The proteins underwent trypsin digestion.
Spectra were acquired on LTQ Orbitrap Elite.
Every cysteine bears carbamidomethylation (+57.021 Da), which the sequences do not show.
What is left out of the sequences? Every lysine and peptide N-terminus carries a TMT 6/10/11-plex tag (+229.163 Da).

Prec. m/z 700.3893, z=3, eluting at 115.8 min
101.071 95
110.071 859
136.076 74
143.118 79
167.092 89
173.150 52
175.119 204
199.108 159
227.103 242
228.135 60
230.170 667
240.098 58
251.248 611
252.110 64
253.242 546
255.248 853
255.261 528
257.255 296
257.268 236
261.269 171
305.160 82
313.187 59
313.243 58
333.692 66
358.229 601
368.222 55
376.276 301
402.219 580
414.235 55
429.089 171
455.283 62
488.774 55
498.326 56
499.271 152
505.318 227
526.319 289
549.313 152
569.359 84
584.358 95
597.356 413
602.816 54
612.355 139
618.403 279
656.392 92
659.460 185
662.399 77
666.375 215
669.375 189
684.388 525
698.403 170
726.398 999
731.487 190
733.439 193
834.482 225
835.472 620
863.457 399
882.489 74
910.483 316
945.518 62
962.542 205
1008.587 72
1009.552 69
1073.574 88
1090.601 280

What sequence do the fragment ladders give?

Since the precursor at m/z 700.3893 has charge 3+, its neutral mass is 2098.146 Da.

From a start of water plus a proton (19.018), the y ions read from the C-terminal end:
y1 175.119: +156.101 = R
y 549.313: +374.194 = an unread stretch
y 662.399: +113.086 = L/I
y 733.439: +71.040 = A
y 834.482: +101.043 = T
y 962.542: +128.060 = Q
y 1090.601: +128.059 = Q
What remains between the final y ion and the whole peptide (MH+)? 1008.55 = an unread stretch

b series from the N-terminal end, starting value H+ (1.007):
b1 358.229: +357.222 = Q with the terminal +229.16
b2 455.283: +97.054 = P
b3 526.319: +71.036 = A
b4 597.356: +71.037 = A
b5 684.388: +87.032 = S
b7 910.483: +226.095 = maybe E + P; order not shown
b8 1009.552: +99.069 = V

Reading, N- to C-terminus: QPAAS(226.095 Da)VQQTAL(374.194 Da)R (unresolved stretches are given as masses). Any L could be I.

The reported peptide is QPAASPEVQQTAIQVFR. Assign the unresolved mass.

The gap of 226.095 is PE, calculated 226.095.
The gap of 374.194 is QVF, calculated 374.195.
Total: 2098.137 Da calculated, 2098.146 Da from the precursor.

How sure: very high
Assigned peaks: [(101.071, "imm Q"), (175.119, "y1"), (230.170, "whole tag"), (305.160, "y2-NH3"), (313.187, "internal AIQ"), (358.229, "b1"), (414.235, "internal QTAI"), (455.283, "b2"), (498.326, "a3"), (526.319, "b3"), (549.313, "y4"), (569.359, "a4"), (597.356, "b4"), (656.392, "a5"), (662.399, "y5"), (666.375, "b5-H2O"), (684.388, "b5"), (733.439, "y6"), (834.482, "y7"), (882.489, "a7"), (910.483, "b7"), (945.518, "y8-NH3"), (962.542, "y8"), (1009.552, "b8"), (1073.574, "y9-NH3"), (1090.601, "y9")]